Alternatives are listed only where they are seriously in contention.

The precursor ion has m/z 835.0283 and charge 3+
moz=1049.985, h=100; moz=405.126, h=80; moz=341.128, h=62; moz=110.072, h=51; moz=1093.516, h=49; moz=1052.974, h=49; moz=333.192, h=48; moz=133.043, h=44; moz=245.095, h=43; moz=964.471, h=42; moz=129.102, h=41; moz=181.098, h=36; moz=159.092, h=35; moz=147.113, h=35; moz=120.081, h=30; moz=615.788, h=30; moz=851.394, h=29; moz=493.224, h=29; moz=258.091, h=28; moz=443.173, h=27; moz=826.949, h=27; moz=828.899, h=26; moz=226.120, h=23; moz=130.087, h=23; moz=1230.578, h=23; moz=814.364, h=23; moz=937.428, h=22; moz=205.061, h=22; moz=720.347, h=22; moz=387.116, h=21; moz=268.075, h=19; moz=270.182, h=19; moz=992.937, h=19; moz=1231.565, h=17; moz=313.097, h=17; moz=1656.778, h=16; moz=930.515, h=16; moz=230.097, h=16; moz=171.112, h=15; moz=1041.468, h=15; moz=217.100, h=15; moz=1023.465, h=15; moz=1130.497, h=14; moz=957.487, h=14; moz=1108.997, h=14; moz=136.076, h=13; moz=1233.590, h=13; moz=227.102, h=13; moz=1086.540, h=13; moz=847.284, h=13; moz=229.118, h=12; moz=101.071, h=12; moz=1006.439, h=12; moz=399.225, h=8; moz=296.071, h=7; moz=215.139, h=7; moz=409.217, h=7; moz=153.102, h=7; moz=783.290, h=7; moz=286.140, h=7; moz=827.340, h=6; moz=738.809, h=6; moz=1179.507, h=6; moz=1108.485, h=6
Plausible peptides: {"M[Oxidation]PC[Carbamidomethyl]PQGC[Carbamidomethyl]PESLHELMNLC[Carbamidomethyl]WK": 0.99}
Formula: C105H163N29O32S5 | Theoretical neutral mass: 2502.0623 Da | Error: +0.3 ppm | Cleavages seen: 12 of 19 | From protein: Tyrosine-protein kinase Yes (YES1, P07947) | Residues: 491-510 | Protein's organism: Homo sapiens
Fragment assignments: {"147.113": "y1", "333.192": "y2", "493.224": "y3", "720.347": "y5", "851.394": "y6", "964.471": "y7", "1093.516": "y8", "1230.578": "y9", "615.788": "y9 2+", "1656.778": "y13", "828.899": "y13 2+", "937.428": "y15 2+", "1049.985": "y17 2+", "245.095": "b2", "405.126": "b3", "847.284": "b7", "129.102": "y1-H2O", "130.087": "y1-NH3", "992.937": "y16-NH3 2+", "1041.468": "y17-NH3 2+", "181.098": "b2-CH4SO", "341.128": "b3-CH4SO", "387.116": "b3-H2O", "783.290": "b7-CH4SO", "217.100": "a2", "226.120": "internal-PQ", "227.102": "internal-PE", "230.097": "internal-PC[Carbamidomethyl]-CO", "258.091": "internal-PC[Carbamidomethyl]", "443.173": "internal-C[Carbamidomethyl]PQG", "101.071": "imm Q", "110.072": "imm H", "133.043": "imm C(cam)", "159.092": "imm W"}

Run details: organism=Homo sapiens. The sample: material: cell line. Protease used: trypsin. Tandem mass spectra were obtained by HCD.